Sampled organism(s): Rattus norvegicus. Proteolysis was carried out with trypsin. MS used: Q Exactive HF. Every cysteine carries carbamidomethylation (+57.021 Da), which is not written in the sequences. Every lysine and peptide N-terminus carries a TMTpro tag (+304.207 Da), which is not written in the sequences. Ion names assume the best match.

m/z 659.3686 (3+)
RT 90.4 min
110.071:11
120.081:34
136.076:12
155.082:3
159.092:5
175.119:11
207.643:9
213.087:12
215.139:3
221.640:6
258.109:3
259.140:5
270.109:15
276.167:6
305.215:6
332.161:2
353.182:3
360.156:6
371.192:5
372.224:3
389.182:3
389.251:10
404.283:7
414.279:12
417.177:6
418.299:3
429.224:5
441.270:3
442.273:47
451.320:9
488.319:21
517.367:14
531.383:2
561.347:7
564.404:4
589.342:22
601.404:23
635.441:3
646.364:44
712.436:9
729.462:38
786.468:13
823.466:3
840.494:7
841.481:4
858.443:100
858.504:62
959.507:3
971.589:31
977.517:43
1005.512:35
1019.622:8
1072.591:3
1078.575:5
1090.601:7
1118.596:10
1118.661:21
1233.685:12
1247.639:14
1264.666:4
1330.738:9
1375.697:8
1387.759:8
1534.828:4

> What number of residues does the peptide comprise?
It contains 14 residues.

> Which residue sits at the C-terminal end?
The residue is arginine (R).

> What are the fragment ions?
mz,ion
175.119,y1 +R
276.167,y2 +T
389.251,y3 +L
488.319,y4 +V
601.404,y5 +I
729.462,y6 +Q
858.504,y7 +E
971.589,y8 +L
1118.661,y9 +F
1233.685,y10 +D
1330.738,y11 +P
1387.759,y12 +G
1534.828,y13 +F
442.273,b1 +H
221.640,b1^2
589.342,b2 +F
646.364,b3 +G
858.443,b5 +PD
1005.512,b6 +F
1118.596,b7 +L
1247.639,b8 +E
1375.697,b9 +Q
259.140,y2-NH3
372.224,y3-NH3
712.436,y6-NH3
840.494,y7-H2O
841.481,y7-NH3
414.279,a1
561.347,a2
977.517,a6
1090.601,a7
155.082,internal-GP
213.087,internal-PD
215.139,internal-LT
258.109,internal-EQ
270.109,internal-GPD
353.182,internal-LEQ-H2O
360.156,internal-PDF
371.192,internal-LEQ
417.177,internal-FGPD
110.071,imm. H
120.081,imm. F
305.215,intact tag

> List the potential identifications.
HFGPDFLEQIVLTR
Estimated confidence: 99%

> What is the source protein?
5',3'-nucleotidase, mitochondrial (Nt5m, D4A5J2), residues 142 to 155 (shared; other genes: 1).

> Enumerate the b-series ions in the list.
b1, b2, b3, b5, b6, b7, b8 and b9.

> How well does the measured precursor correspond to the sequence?
Compared with the calculated m/z (659.3690), the error amounts to -0.6 ppm.